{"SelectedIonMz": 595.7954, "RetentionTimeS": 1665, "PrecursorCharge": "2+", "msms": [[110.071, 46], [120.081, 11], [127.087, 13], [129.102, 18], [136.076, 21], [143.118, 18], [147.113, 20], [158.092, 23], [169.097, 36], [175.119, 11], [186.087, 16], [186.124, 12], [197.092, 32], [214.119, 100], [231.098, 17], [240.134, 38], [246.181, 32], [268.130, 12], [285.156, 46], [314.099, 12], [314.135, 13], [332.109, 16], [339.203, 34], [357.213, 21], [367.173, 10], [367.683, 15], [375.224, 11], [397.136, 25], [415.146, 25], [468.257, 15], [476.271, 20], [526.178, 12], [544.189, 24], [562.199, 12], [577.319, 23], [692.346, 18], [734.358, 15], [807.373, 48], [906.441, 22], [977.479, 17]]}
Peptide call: VNAVDDTTEVK
Probability correct: 99%
Modifications: none
Elemental formula: C49H83N13O21
Calculated monoisotopic mass: 1189.5826 Da
Precursor mass error: -5.4 ppm
Intensity explained: 58%
Backbone bonds with an ion: 9 of 10
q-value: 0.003
Taxon: Scylla paramamosain
Order taken from the database: V1-N2
Peak labels: 147.11 is y1, 246.18 is y2, 375.22 is y3, 476.27 is y4, 577.32 is y5, 692.35 is y6, 807.37 is y7, 906.44 is y8, 977.48 is y9, 214.12 is b2, 285.16 is b3, 129.10 is y1-H2O, 357.21 is y3-H2O, 197.09 is b2-NH3, 268.13 is b3-NH3, 186.12 is a2, 158.09 is internal-NA-CO, 186.09 is internal-NA, 231.10 is internal-TE, 314.10 is internal-DDT-H2O, 332.11 is internal-DDT

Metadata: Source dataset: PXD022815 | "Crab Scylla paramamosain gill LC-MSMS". The sample originates from Scylla paramamosain. Gill proteins extracted with 8 M urea and sonication, cleaned up, separated by SDS-PAGE in five fractions, in-gel trypsin digestion, fractions pooled; C18 nanoLC with 194 min gradient on Orbitrap Fusion Lumos, DDA HCD; MaxQuant LFQ. Enzyme: trypsin. MS/MS on Orbitrap Fusion Lumos, fragmentation by HCD.